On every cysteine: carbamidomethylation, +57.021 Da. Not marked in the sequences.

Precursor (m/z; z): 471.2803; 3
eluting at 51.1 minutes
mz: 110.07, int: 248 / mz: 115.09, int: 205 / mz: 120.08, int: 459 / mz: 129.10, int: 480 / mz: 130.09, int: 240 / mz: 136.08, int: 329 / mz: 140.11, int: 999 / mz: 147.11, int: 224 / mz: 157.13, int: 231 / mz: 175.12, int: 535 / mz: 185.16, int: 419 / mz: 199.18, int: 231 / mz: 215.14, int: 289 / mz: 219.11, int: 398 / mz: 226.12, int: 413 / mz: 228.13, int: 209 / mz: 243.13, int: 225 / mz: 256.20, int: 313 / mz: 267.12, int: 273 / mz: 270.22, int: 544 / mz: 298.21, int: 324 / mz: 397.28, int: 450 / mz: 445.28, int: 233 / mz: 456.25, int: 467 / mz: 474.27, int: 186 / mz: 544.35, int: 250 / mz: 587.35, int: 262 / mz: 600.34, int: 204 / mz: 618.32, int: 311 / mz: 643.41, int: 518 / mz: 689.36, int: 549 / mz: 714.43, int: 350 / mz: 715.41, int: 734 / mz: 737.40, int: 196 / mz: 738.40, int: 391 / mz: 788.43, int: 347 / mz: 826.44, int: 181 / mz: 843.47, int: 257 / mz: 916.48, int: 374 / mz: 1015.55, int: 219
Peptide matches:
1. VLK(prop)VQVAEEGKR [0.90]
Molecular formula: C62H110N18O19
Monoisotopic mass: 1410.8195 Da
Precursor mass error: -0.3 ppm
Matched intensity: 24%
Cleavages seen: 7 of 11
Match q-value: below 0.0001
Protein: Hexokinase HKDC1 (HKDC1, Q2TB90)
Protein positions: 92-103
Protein's organism: Homo sapiens
Observed mass: 1410.819 Da
Stretches of unproven order: V1-L2, E8-K11
Explained peaks: 175.12 y1, 185.16 a2, 397.28 b3, 600.34 y10++, 618.32 y5, 689.36 y6, 788.43 y7, 916.48 y8, 1015.55 y9

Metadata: The study's record names Escherichia coli and Homo sapiens. The sample: strain: A549; material: cells; treatment: 4% formaldehyde fixation; dose: 1 mM labeling reagent; time: 30 min labeling; medium: Ham's F-12K with 10% FBS. Digest: trypsin. Setup: Orbitrap Eclipse, HCD.